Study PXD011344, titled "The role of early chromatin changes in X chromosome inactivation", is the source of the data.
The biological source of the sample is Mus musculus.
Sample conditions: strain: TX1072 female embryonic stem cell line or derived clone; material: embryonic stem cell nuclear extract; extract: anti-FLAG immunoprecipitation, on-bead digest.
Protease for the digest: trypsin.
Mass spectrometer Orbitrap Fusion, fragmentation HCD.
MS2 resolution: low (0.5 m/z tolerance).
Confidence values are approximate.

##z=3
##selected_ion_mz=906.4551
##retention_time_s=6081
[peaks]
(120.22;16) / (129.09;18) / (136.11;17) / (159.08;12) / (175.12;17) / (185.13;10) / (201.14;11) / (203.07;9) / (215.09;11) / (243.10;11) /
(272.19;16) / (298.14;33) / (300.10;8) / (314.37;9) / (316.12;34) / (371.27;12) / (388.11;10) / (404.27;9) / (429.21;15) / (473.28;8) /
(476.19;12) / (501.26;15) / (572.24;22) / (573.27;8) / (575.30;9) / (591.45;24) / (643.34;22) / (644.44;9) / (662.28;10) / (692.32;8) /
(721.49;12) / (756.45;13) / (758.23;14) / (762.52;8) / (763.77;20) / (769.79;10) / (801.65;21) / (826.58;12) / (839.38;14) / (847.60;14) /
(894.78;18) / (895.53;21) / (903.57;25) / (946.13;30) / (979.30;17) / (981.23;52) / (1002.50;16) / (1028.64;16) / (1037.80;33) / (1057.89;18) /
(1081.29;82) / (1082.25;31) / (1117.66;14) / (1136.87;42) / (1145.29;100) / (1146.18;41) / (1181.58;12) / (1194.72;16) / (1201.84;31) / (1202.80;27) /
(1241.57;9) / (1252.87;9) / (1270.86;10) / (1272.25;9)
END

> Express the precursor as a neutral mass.
Neutral mass: 2716.343 Da; formula: (m/z − 1.00728) × 3.

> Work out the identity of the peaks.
{"y1 +R": 175.12, "y6": 692.32, "y10": 1181.58, "y13^2 +ELD": 769.79, "y14^2 +L": 826.58, "y17^2 +ATH": 981.23, "y18^2 +L": 1037.80, "y19^2 +S": 1081.29, "y20^2 +Q": 1145.29, "y21^2 +I": 1201.84, "y21^3": 801.65, "y22^3 +L": 839.38, "b2 +DS": 203.07, "b3 +L": 316.12, "b4 +I": 429.21, "b23^2": 1272.25, "b2-H2O": 185.13, "b3-H2O": 298.14, "imm(F)": 120.22}

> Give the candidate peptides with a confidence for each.
DSLIQSLATHLELDGFERGPFSER - 99%

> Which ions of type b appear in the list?
b2, b3, b4 and b23.

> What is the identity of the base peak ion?
What appears at m/z 1145.29 is y20^2, namely the last 20 residues (QSLATHLELDGFERGPFSER), charge 2+.